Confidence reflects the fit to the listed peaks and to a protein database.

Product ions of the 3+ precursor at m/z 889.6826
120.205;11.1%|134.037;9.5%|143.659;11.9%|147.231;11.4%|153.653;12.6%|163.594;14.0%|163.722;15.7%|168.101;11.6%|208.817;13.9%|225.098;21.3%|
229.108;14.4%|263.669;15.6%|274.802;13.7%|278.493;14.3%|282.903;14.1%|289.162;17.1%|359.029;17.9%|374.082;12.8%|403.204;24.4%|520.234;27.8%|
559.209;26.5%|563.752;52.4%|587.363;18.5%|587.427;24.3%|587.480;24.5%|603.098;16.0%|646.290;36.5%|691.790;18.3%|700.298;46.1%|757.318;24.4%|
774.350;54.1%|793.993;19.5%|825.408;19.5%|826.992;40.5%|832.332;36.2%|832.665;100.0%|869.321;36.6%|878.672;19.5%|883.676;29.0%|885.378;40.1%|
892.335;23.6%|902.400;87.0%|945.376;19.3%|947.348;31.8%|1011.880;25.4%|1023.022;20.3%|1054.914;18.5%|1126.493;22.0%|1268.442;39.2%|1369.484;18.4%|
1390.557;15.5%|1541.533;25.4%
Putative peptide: GDDRDGYYGN[-17.0265]GDTGDSHQQNENGGR
Confidence in the match: 35%
Lower-ranked matches: something else (65%)
Observed mass: 2666.026 Da
Assignments: 225.098: SH internal, 289.162: y(3), 403.204: y(4), 520.234: y(9)++, 559.209: b(5), 563.752: y(10)++, 646.290: y(6), 691.790: y(13)-NH3++, 700.298: y(13)++, 757.318: y(7)-NH3, 774.350: y(7), 793.993: y(22)+++, 832.332: y(23)+++, 832.665: y(23)+++ 13C, 883.676: parent-H2O+++, 885.378: y(8)-NH3, 902.400: y(8), 947.348: b(18)++, 1054.914: y(20)++, 1126.493: y(10), 1268.442: b(12), 1369.484: b(13), 1541.533: b(15)

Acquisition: Peptides were produced with trypsin as the protease. Mass spectrometer: Orbitrap Fusion.